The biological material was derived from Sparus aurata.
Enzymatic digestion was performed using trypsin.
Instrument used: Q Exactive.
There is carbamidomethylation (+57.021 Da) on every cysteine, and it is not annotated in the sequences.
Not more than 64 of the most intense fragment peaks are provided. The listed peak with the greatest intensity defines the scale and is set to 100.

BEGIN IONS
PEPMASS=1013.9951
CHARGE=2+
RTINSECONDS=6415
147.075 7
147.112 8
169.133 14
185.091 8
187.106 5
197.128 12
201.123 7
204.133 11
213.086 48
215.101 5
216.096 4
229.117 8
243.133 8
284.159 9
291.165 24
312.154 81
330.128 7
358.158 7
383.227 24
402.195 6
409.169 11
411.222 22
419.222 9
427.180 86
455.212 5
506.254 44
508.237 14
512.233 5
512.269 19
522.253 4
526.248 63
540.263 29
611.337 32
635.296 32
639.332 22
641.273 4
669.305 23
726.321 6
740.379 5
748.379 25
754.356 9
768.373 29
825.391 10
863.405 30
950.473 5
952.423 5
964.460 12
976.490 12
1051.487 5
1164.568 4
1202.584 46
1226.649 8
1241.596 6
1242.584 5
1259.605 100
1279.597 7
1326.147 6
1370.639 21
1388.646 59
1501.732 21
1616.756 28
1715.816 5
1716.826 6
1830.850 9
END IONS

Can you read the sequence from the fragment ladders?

Precursor record: m/z 1013.9951 | charge 2+ | neutral mass 2025.976 Da.

Stepping through the y ions from the C-terminus, beginning from water plus a proton (19.018):
y1 147.112: +128.094 = K
y2 204.133: +57.021 = G
y3 291.165: +87.032 = S
y4 419.222: +128.057 = Q
y5 506.254: +87.032 = S
y6 635.296: +129.042 = E
y7 748.379: +113.083 = L/I
y8 863.405: +115.026 = D
y9 976.490: +113.085 = L/I
y11 1202.584: +226.094 = perhaps E + P (order unknown)
y12 1259.605: +57.021 = G
y13 1388.646: +129.041 = E
y14 1501.732: +113.086 = L/I
y15 1616.756: +115.024 = D
y16 1715.816: +99.060 = V
y17 1830.850: +115.034 = D
From the end of the y ladder to the whole peptide (MH+): 196.13 = perhaps P + V (order unknown)

Beginning at a proton (1.007), read the b ions from the N-terminus:
b2 197.128: +196.121 = perhaps P + V (order unknown)
b3 312.154: +115.026 = D
b4 411.222: +99.068 = V
b5 526.248: +115.026 = D
b6 639.332: +113.084 = L/I
b7 768.373: +129.041 = E
b8 825.391: +57.018 = G
b10 1051.487: +226.096 = perhaps E + P (order unknown)
b11 1164.568: +113.081 = L/I
b12 1279.597: +115.029 = D

Putting the steps together: [196.121 Da]DVDLEG[226.096 Da]LDLESQSGK. This is not a full sequence. L is written for L/I.

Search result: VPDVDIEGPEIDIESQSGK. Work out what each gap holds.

The gap of 196.121 is VP, calculated 196.121.
The gap of 226.096 is PE, calculated 226.095.
Whole peptide: calculated 2025.974 Da, measured 2025.976.

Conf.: firm, 99%
Fragment ions: 147.112 is y1+; 169.133 is a2+; 185.091 is internal-PD-CO; 187.106 is y2-NH3+; 197.128 is b2+; 201.123 is internal-DI-CO; 204.133 is y2+; 213.086 is internal-PD; 215.101 is internal-DV; 216.096 is internal-SQ; 229.117 is internal-DI; 243.133 is internal-IE; 284.159 is a3+; 291.165 is y3+; 312.154 is b3+; 330.128 is internal-DVD; 358.158 is internal-DIE; 383.227 is a4+; 402.195 is y4-NH3+; 411.222 is b4+; 419.222 is y4+; 427.180 is internal-PDVD; 455.212 is internal-PEID; 506.254 is y5+; 508.237 is b5-H2O+; 526.248 is b5+; 540.263 is internal-PDVDI; 611.337 is a6+; 635.296 is y6+; 639.332 is b6+; 669.305 is internal-PDVDIE; 740.379 is a7+; 748.379 is y7+; 768.373 is b7+; 825.391 is b8+; 863.405 is y8+; 964.460 is y18++; 976.490 is y9+; 1051.487 is b10+; 1164.568 is b11+; 1202.584 is y11+; 1241.596 is y12-H2O+; 1242.584 is y12-NH3+; 1259.605 is y12+; 1279.597 is b12+; 1370.639 is y13-H2O+; 1388.646 is y13+; 1501.732 is y14+; 1616.756 is y15+; 1715.816 is y16+; 1716.826 is y16+ isotope; 1830.850 is y17+